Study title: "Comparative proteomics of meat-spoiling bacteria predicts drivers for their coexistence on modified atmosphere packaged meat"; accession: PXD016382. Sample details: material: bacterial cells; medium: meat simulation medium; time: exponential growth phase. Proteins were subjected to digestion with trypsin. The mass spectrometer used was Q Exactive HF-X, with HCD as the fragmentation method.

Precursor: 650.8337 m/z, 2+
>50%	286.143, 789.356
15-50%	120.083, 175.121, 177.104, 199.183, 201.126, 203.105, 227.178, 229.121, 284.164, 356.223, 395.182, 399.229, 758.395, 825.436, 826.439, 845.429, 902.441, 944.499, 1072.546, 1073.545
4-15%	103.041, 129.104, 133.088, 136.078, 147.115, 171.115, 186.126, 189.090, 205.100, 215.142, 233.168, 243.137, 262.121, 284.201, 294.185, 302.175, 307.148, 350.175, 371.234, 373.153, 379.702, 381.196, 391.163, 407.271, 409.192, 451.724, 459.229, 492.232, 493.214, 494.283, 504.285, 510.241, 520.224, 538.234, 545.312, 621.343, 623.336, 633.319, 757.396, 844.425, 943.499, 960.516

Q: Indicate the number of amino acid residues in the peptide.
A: 11 residues long.

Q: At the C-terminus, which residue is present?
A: R (arginine).

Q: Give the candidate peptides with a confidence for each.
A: DLGLLPC[Carbamidomethyl]GYHR
Reliability: confident, 98%

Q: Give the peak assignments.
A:
ion	m/z
immonium Y	136.08
y1	175.12
a2	201.13
b2	229.12
internal LGL	284.20
b3	286.14
a4	371.23
y6^2	395.18
b4	399.23
y7^2	451.72
y6	789.36
y7	902.44
y9	1072.55

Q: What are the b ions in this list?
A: b2, b3 and b4.

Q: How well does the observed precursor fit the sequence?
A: The mass error is +10.3 ppm, as the calculated m/z is 650.8270.

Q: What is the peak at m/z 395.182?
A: Peak m/z 395.182 -> y6^2: the last 6 residues (PCGYHR), charge 2+.

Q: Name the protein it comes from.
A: 6-phospho-beta-glucosidase (RAK27_10785, A0AAW9JV47, Carnobacterium maltaromaticum), residues 251 to 261.